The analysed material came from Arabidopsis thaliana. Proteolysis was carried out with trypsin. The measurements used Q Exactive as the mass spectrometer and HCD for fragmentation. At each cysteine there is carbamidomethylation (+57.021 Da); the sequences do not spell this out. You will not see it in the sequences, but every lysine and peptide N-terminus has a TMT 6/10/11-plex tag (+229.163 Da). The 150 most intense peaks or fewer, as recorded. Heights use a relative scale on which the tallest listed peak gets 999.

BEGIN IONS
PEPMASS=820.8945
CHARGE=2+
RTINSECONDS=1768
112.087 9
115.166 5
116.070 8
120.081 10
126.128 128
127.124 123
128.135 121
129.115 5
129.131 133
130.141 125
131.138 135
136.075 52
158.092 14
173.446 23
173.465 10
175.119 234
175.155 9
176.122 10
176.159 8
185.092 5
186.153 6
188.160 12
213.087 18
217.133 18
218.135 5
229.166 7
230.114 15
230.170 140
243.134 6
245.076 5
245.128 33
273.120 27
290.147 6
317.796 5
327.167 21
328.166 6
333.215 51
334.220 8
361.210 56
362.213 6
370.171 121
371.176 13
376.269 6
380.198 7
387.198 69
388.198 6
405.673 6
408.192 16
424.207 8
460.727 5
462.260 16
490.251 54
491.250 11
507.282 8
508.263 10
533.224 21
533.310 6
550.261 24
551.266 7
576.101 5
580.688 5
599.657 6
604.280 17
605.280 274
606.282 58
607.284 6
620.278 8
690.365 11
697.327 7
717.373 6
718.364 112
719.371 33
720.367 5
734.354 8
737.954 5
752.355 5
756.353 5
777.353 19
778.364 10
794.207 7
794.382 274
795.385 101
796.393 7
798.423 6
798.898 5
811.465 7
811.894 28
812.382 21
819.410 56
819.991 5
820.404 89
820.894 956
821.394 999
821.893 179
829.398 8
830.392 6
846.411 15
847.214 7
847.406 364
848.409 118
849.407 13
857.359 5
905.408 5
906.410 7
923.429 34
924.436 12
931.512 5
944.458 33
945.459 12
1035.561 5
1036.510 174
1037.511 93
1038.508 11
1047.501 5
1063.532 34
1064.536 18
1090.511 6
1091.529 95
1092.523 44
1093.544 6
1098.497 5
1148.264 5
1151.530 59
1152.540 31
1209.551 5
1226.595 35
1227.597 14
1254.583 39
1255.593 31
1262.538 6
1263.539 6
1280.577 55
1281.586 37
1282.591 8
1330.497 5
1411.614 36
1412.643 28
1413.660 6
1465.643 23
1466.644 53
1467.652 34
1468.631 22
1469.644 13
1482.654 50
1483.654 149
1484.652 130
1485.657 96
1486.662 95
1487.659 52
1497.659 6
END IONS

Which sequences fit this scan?
MEDLEPFYPDR - 99%

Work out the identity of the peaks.
| m/z | ion |
|---|---|
| 112.087 | immonium R-NH3 |
| 120.081 | immonium F |
| 126.128 | tag reporter |
| 127.124 | tag reporter |
| 128.135 | tag reporter |
| 129.115 | immonium R |
| 129.131 | tag reporter |
| 130.141 | tag reporter |
| 131.138 | tag reporter |
| 136.075 | immonium Y |
| 158.092 | y1-NH3 |
| 175.119 | y1 |
| 176.122 | y1 isotope |
| 185.092 | int. PD-CO |
| 213.087 | int. PD |
| 217.133 | int. PF-CO |
| 218.135 | int. PF-CO isotope |
| 230.170 | tag ion |
| 243.134 | int. LE |
| 245.076 | int. ED |
| 245.128 | int. PF |
| 273.120 | y2-NH3 |
| 290.147 | y2 |
| 333.215 | a1 |
| 334.220 | a1 isotope |
| 361.210 | b1 |
| 362.213 | b1 isotope |
| 370.171 | y3-NH3 |
| 371.176 | y3-NH3 isotope |
| 387.198 | y3 |
| 388.198 | y3 isotope |
| 408.192 | int. PFY |
| 462.260 | a2 |
| 490.251 | b2 |
| 491.250 | b2 isotope |
| 550.261 | y4 |
| 551.266 | y4 isotope |
| 605.280 | b3 |
| 606.282 | b3 isotope |
| 607.284 | b3 2nd isotope |
| 690.365 | a4 |
| 697.327 | y5 |
| 718.364 | b4 |
| 719.371 | b4 isotope |
| 777.353 | y6-NH3 |
| 778.364 | y6-NH3 isotope |
| 794.382 | y6 |
| 795.385 | y6 isotope |
| 796.393 | y6 2nd isotope |
| 811.894 | precursor-H2O²⁺ |
| 812.382 | precursor-NH3²⁺ |
| 819.410 | a5 |
| 820.894 | precursor²⁺ |
| 821.394 | precursor²⁺ isotope |
| 821.893 | precursor²⁺ 2nd isotope |
| 829.398 | b5-H2O |
| 847.406 | b5 |
| 848.409 | b5 isotope |
| 849.407 | b5 2nd isotope |
| 905.408 | y7-H2O |
| 923.429 | y7 |
| 924.436 | y7 isotope |
| 944.458 | b6 |
| 945.459 | b6 isotope |
| 1036.510 | y8 |
| 1037.511 | y8 isotope |
| 1038.508 | y8 2nd isotope |
| 1063.532 | a7 |
| 1064.536 | a7 isotope |
| 1091.529 | b7 |
| 1092.523 | b7 isotope |
| 1151.530 | y9 |
| 1152.540 | y9 isotope |
| 1226.595 | a8 |
| 1227.597 | a8 isotope |
| 1254.583 | b8 |
| 1255.593 | b8 isotope |
| 1280.577 | y10 |
| 1281.586 | y10 isotope |
| 1282.591 | y10 2nd isotope |

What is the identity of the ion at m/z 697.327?
The peak at m/z 697.327 is y5: the last 5 residues (FYPDR), charge 1+.

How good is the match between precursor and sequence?
Theory gives m/z 820.8950; the error is then -0.6 ppm.

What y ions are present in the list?
y1, y2, y3, y4, y5, y6, y7, y8, y9 and y10.